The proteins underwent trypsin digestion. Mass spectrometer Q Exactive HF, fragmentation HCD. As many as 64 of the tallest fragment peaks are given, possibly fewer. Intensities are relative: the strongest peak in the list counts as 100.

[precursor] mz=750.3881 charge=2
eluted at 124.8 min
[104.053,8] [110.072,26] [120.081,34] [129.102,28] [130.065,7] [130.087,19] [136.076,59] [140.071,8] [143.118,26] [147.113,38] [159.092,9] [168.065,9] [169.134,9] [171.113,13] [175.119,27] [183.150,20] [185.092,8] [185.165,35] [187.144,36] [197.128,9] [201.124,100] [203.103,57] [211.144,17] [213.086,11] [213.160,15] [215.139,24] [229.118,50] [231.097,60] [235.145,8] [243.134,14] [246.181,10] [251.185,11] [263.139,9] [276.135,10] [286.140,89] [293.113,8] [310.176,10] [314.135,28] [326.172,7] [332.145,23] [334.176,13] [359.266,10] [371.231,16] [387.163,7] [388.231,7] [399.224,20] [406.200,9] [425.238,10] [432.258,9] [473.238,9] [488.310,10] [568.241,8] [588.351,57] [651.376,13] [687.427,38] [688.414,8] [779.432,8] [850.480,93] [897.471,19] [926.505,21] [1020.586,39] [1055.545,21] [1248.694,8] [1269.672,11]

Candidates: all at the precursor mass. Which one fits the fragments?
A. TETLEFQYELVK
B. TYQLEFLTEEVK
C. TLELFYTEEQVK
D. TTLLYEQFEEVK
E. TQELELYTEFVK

Option A: TETLEFQYELVK. b and y ions matched in the spectrum: 11 for A, 2 for B, 3 for C, 3 for D and 2 for E.

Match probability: 0.99
Explained peaks: 147.11 = y1, 246.18 = y2, 359.27 = y3, 488.31 = y4, 651.38 = y5, 779.43 = y6, 926.51 = y7, 1055.55 = y8, 1269.67 = y10, 231.10 = b2, 332.15 = b3, 129.10 = y1-H2O, 130.09 = y1-NH3, 213.09 = b2-H2O, 314.14 = b3-H2O, 203.10 = a2, 406.20 = int. YEL, 568.24 = int. EFQY, 120.08 = F immonium, 136.08 = Y immonium